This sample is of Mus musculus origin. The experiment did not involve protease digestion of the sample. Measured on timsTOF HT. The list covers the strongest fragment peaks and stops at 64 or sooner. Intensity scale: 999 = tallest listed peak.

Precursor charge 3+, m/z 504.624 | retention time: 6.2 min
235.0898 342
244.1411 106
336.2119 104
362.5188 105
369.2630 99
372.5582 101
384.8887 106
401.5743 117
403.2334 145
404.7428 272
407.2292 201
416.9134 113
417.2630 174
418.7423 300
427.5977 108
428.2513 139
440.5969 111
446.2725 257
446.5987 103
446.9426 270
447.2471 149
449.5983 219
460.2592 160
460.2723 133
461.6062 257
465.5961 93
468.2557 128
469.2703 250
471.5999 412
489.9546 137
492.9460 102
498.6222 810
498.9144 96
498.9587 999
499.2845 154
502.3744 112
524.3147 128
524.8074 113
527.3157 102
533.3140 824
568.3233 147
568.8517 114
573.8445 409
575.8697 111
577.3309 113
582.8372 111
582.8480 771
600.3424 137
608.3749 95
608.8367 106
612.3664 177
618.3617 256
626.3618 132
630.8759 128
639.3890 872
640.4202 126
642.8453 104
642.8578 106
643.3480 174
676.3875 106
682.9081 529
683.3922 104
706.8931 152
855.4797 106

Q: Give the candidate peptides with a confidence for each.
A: VKSREVHTKVISE - very high

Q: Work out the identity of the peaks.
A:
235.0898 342 y2
244.1411 106 internal-SR
336.2119 104 unassigned
362.5188 105 unassigned
369.2630 99 unassigned
372.5582 101 unassigned
384.8887 106 unassigned
401.5743 117 unassigned
403.2334 145 unassigned
404.7428 272 unassigned
407.2292 201 y7++
416.9134 113 unassigned
417.2630 174 unassigned
418.7423 300 b7++
427.5977 108 unassigned
428.2513 139 unassigned
440.5969 111 unassigned
446.2725 257 unassigned
446.5987 103 unassigned
446.9426 270 unassigned
447.2471 149 y4
449.5983 219 unassigned
460.2592 160 b8-H2O++
460.2723 133 unassigned
461.6062 257 unassigned
465.5961 93 unassigned
468.2557 128 unassigned
469.2703 250 b8++
471.5999 412 y12+++
489.9546 137 unassigned
492.9460 102 unassigned
498.6222 810 parent-H2O+++
498.9144 96 unassigned
498.9587 999 parent-H2O+++ isotope
499.2845 154 unassigned
502.3744 112 unassigned
524.3147 128 b9-H2O++
524.8074 113 b9-NH3++
527.3157 102 unassigned
533.3140 824 b9++
568.3233 147 unassigned
568.8517 114 unassigned
573.8445 409 b10-H2O++
575.8697 111 unassigned
577.3309 113 unassigned
582.8372 111 unassigned
582.8480 771 b10++
600.3424 137 b5
608.3749 95 unassigned
608.8367 106 unassigned
612.3664 177 unassigned
618.3617 256 unassigned
626.3618 132 unassigned
630.8759 128 b11-NH3++
639.3890 872 b11++
640.4202 126 unassigned
642.8453 104 y11++
642.8578 106 unassigned
643.3480 174 unassigned
676.3875 106 y6
682.9081 529 b12++
683.3922 104 unassigned
706.8931 152 y12++
855.4797 106 unassigned